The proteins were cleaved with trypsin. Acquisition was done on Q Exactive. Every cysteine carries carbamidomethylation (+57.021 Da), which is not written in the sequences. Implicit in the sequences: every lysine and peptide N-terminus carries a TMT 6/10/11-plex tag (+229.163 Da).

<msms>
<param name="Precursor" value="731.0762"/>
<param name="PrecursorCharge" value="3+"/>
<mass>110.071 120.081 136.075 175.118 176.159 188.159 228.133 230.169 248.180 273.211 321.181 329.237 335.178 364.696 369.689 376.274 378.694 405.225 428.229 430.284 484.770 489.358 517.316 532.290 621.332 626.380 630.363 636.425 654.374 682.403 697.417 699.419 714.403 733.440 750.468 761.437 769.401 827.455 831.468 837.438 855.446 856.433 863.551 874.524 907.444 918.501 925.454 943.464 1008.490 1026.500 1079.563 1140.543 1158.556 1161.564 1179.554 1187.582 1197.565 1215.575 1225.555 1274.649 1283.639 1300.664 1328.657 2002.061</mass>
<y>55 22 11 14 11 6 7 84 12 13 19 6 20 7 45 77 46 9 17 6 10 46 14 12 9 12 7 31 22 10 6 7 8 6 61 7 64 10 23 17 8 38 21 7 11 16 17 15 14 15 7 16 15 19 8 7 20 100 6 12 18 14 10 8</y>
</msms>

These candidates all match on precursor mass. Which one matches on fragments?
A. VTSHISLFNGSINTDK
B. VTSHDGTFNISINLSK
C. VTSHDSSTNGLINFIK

C, that is, VTSHDSSTNGLINFIK. b and y ion matches: 5 for A, 6 for B and 15 for C.

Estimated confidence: confident, 99%
Fragment matches:
b10	1215.575
whole tag	230.169
y1	376.274
b5	769.401
y4	750.468
Imm-H	110.071
y2	489.358
b6	856.433
y3	636.425
b4	654.374
Imm-F	120.081
y5	863.551
b10-H2O	1197.565
b7-H2O	925.454
b9-H2O	1140.543
b8-H2O	1026.500
b7	943.464
b9	1158.556
a11	1300.664
b3	517.316
a4	626.380
b11	1328.657
IN internal	228.133
a10	1187.582
b1	329.237
y4-NH3	733.440
b2	430.284